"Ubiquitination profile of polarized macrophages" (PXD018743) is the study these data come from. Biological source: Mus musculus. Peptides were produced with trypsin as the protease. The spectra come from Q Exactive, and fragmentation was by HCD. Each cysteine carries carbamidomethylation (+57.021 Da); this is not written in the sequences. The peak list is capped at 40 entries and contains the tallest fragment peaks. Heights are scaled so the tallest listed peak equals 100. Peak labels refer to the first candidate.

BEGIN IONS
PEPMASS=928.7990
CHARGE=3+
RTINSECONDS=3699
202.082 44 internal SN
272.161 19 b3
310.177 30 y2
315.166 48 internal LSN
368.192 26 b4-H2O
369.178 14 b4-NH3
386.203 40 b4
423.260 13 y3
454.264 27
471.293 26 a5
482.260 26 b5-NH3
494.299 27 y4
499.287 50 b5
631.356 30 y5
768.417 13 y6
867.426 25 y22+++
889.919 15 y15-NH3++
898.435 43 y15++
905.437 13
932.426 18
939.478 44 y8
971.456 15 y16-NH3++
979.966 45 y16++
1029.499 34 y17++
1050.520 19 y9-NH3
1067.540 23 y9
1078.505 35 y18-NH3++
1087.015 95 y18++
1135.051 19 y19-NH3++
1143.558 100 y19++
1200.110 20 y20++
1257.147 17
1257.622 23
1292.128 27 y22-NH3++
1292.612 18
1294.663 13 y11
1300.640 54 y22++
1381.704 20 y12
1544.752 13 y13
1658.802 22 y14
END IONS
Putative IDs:
* ALSNLIDVYHNYSNIQGNHHALYK [almost certain, 99%]
Mods: none
Molecular formula: C125H186N36O37
Calculated mass: 2783.3780 Da
Mass error: -1.0 ppm
Intensity explained: 90%
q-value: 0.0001
From protein: Protein S100-A8 (S100a8, P27005)